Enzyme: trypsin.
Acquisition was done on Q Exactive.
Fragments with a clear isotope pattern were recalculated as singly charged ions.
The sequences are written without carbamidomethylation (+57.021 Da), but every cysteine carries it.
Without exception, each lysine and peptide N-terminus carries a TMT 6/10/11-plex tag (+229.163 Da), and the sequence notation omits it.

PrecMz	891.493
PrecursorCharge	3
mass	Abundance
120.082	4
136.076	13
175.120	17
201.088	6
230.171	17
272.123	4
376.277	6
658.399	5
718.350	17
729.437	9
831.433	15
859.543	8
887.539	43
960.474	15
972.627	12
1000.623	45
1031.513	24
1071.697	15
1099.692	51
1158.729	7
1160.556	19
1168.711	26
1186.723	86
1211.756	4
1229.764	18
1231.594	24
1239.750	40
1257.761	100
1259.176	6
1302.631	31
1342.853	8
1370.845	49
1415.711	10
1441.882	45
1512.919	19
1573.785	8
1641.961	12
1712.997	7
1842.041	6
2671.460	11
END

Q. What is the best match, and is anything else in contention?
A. NKGELVSAIAAEAELSNAAAER [99%]

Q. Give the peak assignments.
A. 175.120 -> y1 | 201.088 -> internal AE | 230.171 -> tag ion | 272.123 -> internal AAE | 718.350 -> y7 | 831.433 -> y8 | 859.543 -> a4 | 887.539 -> b4 | 960.474 -> y9 | 972.627 -> a5 | 1000.623 -> b5 | 1031.513 -> y10 | 1071.697 -> a6 | 1099.692 -> b6 | 1158.729 -> a7 | 1160.556 -> y11 | 1168.711 -> b7-18 | 1186.723 -> b7 | 1229.764 -> a8 | 1231.594 -> y12 | 1239.750 -> b8-18 | 1257.761 -> b8 | 1302.631 -> y13 | 1342.853 -> a9 | 1370.845 -> b9 | 1415.711 -> y14 | 1441.882 -> b10 | 1512.919 -> b11 | 1573.785 -> y16 | 1641.961 -> b12 | 1712.997 -> b13 | 1842.041 -> b14

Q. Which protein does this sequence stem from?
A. DNA-binding protein HU family (hupB3, Q0K1U9), residues 2 to 23.

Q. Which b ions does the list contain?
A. b4, b5, b6, b7, b8, b9, b10, b11, b12, b13 and b14.